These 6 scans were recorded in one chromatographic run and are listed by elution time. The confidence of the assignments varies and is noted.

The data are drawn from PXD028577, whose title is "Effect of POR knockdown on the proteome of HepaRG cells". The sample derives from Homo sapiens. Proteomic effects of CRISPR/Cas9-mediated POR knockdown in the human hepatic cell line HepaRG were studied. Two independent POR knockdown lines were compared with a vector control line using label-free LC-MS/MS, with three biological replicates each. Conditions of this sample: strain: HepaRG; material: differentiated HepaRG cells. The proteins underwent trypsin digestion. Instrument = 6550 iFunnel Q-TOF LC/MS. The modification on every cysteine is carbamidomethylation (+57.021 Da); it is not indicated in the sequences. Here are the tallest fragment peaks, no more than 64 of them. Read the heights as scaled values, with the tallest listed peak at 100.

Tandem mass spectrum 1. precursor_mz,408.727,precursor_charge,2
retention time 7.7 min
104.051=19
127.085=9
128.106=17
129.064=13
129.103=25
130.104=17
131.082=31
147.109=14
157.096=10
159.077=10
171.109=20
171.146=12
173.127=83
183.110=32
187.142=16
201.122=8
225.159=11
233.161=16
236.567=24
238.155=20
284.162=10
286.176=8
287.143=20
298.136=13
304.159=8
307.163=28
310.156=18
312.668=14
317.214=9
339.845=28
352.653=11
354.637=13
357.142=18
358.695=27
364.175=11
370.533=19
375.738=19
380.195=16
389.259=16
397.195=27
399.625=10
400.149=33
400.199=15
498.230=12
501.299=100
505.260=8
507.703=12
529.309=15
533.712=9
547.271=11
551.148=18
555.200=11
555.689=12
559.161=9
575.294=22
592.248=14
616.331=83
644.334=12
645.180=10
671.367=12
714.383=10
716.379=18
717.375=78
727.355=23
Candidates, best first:
1. VTDPSVAK, probability 0.99
Calculated mass: 815.4389 Da
Species: Homo sapiens
Order taken from the database: P4-S5, V6-K8
Annotated peaks: y3 317.21, y5 501.30, y6 616.33, y7 717.38, b2 201.12, y1-H2O 129.10, b2-H2O 183.11, b3-H2O 298.14, a2 173.13

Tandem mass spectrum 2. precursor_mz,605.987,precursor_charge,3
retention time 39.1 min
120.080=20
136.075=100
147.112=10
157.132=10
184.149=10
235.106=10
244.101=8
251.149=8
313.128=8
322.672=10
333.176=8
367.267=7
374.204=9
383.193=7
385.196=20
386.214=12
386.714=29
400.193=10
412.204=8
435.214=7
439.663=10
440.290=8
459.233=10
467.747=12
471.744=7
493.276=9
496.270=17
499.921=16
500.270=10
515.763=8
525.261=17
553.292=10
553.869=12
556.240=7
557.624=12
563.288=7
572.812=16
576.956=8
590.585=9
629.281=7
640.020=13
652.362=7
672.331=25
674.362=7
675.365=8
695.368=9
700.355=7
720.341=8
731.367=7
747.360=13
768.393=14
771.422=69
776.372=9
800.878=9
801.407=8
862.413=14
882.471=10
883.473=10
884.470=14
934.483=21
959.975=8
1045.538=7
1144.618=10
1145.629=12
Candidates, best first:
1. LAQDPFPLYPGEVLEK, probability 0.90
Calculated mass: 1814.9455 Da
Species: Homo sapiens
Order taken from the database: L1-P5, P7-L8, G11-E15
Annotated peaks: y1 147.11, y6 674.36, y7 771.42, y7++ 386.21, y8 934.48, y8++ 467.75, y10 1144.62, y10++ 572.81, b5 525.26, b6 672.33, b8 882.47, b9 1045.54, y8-NH3++ 459.23, a2 157.13, int(PLY) 374.20, int(PGEV) 383.19, immonium F 120.08, immonium Y 136.08, b8 13C 883.47, y10 13C 1145.63

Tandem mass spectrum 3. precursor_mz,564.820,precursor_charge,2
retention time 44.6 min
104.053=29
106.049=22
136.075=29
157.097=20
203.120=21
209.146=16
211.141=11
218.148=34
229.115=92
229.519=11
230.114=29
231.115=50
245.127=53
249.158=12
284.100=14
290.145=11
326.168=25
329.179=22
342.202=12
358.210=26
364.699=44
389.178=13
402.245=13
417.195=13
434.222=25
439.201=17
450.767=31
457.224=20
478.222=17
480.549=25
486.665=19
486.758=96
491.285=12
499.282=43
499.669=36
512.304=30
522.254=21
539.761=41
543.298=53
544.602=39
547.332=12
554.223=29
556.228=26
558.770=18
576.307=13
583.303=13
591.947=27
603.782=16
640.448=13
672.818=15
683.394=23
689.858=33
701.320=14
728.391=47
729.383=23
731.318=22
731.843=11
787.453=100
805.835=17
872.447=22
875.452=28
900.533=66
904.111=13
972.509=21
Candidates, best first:
1. VELLDRLDR, probability 0.75
Annotated peaks: y2 290.15, y6 787.45, y7 900.53, y7++ 450.77, b2 229.12, b3 342.20

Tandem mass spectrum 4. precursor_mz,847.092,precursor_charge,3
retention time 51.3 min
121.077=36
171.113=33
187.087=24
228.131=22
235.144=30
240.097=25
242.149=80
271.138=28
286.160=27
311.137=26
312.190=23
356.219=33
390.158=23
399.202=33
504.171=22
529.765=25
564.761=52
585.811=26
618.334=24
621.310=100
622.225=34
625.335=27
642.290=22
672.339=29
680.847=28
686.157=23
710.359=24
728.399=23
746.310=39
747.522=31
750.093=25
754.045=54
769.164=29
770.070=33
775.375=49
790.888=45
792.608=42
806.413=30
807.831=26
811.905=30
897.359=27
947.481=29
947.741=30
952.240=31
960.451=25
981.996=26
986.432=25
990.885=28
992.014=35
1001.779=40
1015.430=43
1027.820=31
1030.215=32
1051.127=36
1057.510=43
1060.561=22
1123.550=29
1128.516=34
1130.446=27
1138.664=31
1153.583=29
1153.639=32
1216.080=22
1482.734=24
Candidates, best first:
1. IIECGSPEELLQIPGPFYFMAK, probability 0.90
Calculated mass: 2538.2539 Da
Species: Homo sapiens
Order taken from the database: I1-E3, C4-E9, L11-Q12, G15-K22
Annotated peaks: y8 960.45, y9 1057.51, y10++ 585.81, b3 356.22, b9 1015.43, b10 1128.52, b13 1482.73, y10-NH3 1153.58, b6-H2O 642.29

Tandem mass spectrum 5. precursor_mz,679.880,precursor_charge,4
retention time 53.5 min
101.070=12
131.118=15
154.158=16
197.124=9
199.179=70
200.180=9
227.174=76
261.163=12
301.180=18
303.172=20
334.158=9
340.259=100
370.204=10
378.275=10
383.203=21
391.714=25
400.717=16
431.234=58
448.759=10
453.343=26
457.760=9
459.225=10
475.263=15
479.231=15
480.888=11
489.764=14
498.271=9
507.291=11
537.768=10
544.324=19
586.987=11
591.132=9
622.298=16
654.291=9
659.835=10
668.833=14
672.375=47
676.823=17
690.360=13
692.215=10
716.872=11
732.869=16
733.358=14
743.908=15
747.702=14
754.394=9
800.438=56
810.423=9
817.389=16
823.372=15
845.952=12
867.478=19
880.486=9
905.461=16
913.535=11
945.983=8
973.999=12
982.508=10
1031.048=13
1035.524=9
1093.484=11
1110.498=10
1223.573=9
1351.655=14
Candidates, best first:
1. ILLIPVDGSHWLSMLGAIQQLQQR, probability 0.90
Calculated mass: 2715.4894 Da
Species: Homo sapiens
Order taken from the database: P5-A17, Q23-R24
Annotated peaks: y2 303.17, y3 431.23, y4 544.32, y5 672.38, y6 800.44, y6++ 400.72, y7 913.54, b2 227.17, b3 340.26, b4 453.34, y7-NH3++ 448.76, a2 199.18, int(IQQ) 370.20, immonium Q 101.07, a2 13C 200.18

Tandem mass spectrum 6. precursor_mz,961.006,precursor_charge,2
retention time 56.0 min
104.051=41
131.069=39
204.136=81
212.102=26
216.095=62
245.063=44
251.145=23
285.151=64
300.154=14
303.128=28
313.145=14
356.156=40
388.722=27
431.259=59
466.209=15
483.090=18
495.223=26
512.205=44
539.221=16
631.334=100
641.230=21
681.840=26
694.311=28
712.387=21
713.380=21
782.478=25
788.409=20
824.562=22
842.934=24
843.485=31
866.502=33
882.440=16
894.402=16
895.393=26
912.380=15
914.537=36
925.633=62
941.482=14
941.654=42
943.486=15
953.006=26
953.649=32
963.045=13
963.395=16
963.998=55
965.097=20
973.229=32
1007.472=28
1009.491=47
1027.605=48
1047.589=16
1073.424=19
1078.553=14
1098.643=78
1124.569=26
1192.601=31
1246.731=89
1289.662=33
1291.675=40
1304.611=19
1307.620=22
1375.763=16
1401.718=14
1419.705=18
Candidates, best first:
1. GPGTSFEFALAIVEALNGK, probability 0.99
Calculated mass: 1919.9993 Da
Species: Homo sapiens
Order taken from the database: G1-G3, S5-F8, I12-V13, L16-N17, G18-K19
Annotated peaks: y2 204.14, y4 431.26, y6 631.33, y8 843.49, y9 914.54, y10 1027.61, y11 1098.64, b3 212.10, b4 313.15, b9 894.40, b10 1007.47, b14 1419.71, y7-H2O 712.39, y7-NH3 713.38, b14-H2O 1401.72, int(VEA) 300.15, int(FEFA) 495.22